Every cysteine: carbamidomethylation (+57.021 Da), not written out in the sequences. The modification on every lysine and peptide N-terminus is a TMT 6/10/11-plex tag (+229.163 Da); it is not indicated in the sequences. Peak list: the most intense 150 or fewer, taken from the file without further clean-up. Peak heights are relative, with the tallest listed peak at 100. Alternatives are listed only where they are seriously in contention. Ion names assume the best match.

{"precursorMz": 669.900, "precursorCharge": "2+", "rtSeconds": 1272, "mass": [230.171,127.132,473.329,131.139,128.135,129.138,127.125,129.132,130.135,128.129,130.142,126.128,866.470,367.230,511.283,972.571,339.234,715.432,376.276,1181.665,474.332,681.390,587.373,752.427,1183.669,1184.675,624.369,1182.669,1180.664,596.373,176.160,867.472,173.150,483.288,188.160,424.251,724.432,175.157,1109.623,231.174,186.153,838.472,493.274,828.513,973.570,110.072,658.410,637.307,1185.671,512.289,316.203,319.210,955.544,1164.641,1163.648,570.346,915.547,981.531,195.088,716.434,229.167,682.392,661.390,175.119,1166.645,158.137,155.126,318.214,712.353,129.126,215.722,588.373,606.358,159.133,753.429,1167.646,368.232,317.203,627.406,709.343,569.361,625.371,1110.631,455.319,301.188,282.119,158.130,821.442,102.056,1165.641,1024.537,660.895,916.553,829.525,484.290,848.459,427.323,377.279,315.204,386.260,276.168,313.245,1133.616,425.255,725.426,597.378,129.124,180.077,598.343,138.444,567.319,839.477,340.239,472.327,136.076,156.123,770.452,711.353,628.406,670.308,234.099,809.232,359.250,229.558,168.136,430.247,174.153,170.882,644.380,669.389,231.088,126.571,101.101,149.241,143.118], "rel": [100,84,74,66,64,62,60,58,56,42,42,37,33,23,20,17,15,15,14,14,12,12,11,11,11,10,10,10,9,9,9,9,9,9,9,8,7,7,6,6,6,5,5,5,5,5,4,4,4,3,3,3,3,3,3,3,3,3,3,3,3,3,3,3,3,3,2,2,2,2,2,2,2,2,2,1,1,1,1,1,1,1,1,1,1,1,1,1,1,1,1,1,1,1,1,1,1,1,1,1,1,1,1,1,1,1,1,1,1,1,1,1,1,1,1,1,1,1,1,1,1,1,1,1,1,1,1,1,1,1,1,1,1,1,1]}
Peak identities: 230.171 whole tag | 127.132 reporter ion | 473.329 y2 | 131.139 reporter ion | 128.135 reporter ion | 129.138 reporter ion | 127.125 reporter ion | 129.132 reporter ion | 130.135 reporter ion | 128.129 reporter ion | 130.142 reporter ion | 126.128 reporter ion | 866.470 b7 | 367.230 b1 | 511.283 b3 | 972.571 y8 | 339.234 a1 | 715.432 y5 | 376.276 y1 | 474.332 y2 iso1 | 681.390 b5 | 587.373 y3 | 752.427 b6 | 624.369 b4 | 596.373 a4 | 867.472 b7 iso1 | 483.288 a3 | 424.251 b2 | 724.432 a6 | 231.174 whole tag iso1 | 838.472 a7 | 493.274 b3-18 | 828.513 y6 | 973.570 y8 iso1 | 110.072 immonium H | 658.410 y4 | 512.289 b3 iso1 | 955.544 y8-17 | 570.346 y3-17 | 915.547 y7 | 716.434 y5 iso1 | 682.392 b5 iso1 | 661.390 precursor-17^2+ | 129.126 reporter ion | 588.373 y3 iso1 | 606.358 b4-18 | 753.429 b6 iso1 | 368.232 b1 iso1 | 569.361 y3-18 | 625.371 b4 iso1 | 455.319 y2-18 | 660.895 precursor-18^2+ | 916.553 y7 iso1 | 484.290 a3 iso1 | 848.459 b7-18 | 377.279 y1 iso1 | 425.255 b2 iso1 | 597.378 a4 iso1 | 839.477 a7 iso1 | 340.239 a1 iso1 | 359.250 y1-17
Putative IDs: {"HGSLGANPK": "confident, 99%"}
Modified residues: only the fixed ones; Molecular formula: C53[13C]8H101N15[15N]2O16; Share of listed intensity explained: 85%; Bonds covered: 8 of 8; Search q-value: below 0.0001; Species: Mus musculus; Measured neutral mass: 1337.785 Da; Residues whose order the peaks leave open: none

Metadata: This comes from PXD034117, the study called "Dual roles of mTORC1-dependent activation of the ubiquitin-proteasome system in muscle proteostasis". Origin (species): Mus musculus. The sample: material: skeletal muscle. Protein digestion was performed with trypsin. Recorded on Q Exactive HF.